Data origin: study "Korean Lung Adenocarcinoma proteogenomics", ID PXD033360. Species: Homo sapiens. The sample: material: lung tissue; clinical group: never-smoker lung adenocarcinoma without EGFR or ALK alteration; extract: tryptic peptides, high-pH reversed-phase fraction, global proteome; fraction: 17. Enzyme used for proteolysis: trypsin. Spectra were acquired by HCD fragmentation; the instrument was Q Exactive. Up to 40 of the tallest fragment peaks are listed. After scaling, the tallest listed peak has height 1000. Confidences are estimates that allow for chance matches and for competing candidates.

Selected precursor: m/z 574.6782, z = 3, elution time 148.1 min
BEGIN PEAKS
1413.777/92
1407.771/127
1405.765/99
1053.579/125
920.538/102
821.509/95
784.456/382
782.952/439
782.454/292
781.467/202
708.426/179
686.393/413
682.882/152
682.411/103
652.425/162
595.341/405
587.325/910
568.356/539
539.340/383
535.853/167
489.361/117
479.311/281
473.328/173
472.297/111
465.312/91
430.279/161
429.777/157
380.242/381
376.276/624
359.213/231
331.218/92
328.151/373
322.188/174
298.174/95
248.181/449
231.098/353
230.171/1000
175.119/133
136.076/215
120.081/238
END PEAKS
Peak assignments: 376.276 -> y1, 539.340 -> y2, 652.425 -> y3, 781.467 -> y4, 568.356 -> y7(2+), 682.411 -> y9(2+), 359.213 -> b1, 472.297 -> b2, 587.325 -> b3, 686.393 -> b4, 920.538 -> y5-NH3, 1053.579 -> b7-NH3, 331.218 -> a1, 136.076 -> imm(Y), 230.171 -> tag ion
Candidate: [+229.1629]-ELDVVREIYK[+229.1629], probability 99%
Chemical formula: C73[13C]8H134N16[15N]2O22 | Calculated monoisotopic mass: 1721.0129 Da | Precursor mass error: -0.1 ppm | Matched intensity: 48% | Bonds covered: 8 of 9 | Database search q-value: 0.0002 | Observed mass: 1721.013 Da | Order not fixed by the main ion series: V5-R6